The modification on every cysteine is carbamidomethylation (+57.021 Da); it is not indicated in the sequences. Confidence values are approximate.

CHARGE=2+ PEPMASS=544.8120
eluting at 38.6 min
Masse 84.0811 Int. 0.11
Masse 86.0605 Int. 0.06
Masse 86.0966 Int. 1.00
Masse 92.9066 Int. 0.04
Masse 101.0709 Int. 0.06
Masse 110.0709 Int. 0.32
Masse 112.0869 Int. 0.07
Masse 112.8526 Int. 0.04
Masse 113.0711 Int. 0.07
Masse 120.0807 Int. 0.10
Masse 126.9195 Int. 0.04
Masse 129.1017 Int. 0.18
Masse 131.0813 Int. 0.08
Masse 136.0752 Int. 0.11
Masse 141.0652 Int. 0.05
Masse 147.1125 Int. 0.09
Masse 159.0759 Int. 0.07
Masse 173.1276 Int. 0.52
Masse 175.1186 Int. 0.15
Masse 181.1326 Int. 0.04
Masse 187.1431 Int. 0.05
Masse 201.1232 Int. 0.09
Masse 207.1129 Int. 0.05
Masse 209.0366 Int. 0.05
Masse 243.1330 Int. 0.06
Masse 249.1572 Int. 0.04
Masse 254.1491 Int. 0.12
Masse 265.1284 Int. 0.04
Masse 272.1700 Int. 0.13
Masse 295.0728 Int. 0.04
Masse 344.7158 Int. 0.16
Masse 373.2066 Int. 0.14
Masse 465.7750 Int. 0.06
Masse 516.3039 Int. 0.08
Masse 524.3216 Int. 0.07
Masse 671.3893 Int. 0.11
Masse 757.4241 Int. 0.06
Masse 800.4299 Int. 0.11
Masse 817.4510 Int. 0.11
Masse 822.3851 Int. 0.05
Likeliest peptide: GTIEFLRPR [probable]
Mods: none | Elemental formula: C49H81N15O13 | Monoisotopic mass: 1087.6138 Da | Error: -4.0 ppm | Protein: maltose alpha-D-glucosyltransferase (treS, A0A0K2GH45) | Organism: Nitrospira moscoviensis
Fragment annotation:
86.0966 immonium L/I
112.0869 immonium R-NH3
120.0807 immonium F
131.0813 a2
141.0652 b2-H2O
159.0759 b2
175.1186 y1
243.1330 internal IE
254.1491 b3-H2O
272.1700 y2
344.7158 y5++
465.7750 y7++
516.3039 y8++
524.3216 y4-NH3
671.3893 y5-NH3
800.4299 b7-NH3
817.4510 b7

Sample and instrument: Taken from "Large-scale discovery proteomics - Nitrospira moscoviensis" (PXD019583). Biological source: Nitrospira moscoviensis. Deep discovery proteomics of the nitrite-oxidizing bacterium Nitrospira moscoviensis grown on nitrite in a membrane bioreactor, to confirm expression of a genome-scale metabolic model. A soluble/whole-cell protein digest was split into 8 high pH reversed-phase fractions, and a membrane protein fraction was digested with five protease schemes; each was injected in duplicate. Sample conditions: run type: fraction series; strain: M-1; genome: NZ_CP011801.1; material: cells; medium: NOB mineral salts medium with nitrite; setting: membrane bioreactor, steady state; extract: soluble protein fraction, high pH reversed-phase fractionated; fraction: high pH fraction 6. Digestion: trypsin. Measurements were performed with Q Exactive as the instrument.